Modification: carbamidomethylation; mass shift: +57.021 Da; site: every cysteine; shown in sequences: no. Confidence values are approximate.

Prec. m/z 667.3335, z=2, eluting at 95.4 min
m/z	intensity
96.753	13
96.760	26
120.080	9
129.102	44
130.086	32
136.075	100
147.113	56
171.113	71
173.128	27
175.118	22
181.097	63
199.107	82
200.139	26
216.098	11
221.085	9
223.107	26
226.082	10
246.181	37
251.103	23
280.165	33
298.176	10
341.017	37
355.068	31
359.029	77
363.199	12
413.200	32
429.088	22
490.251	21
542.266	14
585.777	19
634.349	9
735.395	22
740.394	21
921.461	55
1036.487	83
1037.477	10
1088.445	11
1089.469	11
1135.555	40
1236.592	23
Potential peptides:
  PTVDGETASLSTR (0.99)
Mods: none
Monoisotopic mass: 1332.6521 Da
Precursor mass error: +0.2 ppm
From protein: Eukaryotic translation initiation factor 3 subunit M (TRIADDRAFT_63476, B3RK58)
Neutral mass: 1332.652 Da
Fragment assignments:
y10+: 1036.487
b2+: 199.107
a2+: 171.113
b2-H2O+: 181.097
y9+: 921.461
y11+: 1135.555
b3-H2O+: 280.165
b4+: 413.200
y12+: 1236.592
y1+: 175.118
y7+: 735.395
y3+: 363.199
b3+: 298.176
y6+: 634.349

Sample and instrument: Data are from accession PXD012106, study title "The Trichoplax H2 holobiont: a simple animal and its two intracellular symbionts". The sample under study is from Trichoplax sp. H2. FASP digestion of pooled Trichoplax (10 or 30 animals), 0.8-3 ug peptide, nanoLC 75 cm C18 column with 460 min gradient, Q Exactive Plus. The sample: material: whole animals. Proteolysis was carried out with trypsin. The fragmentation method was HCD.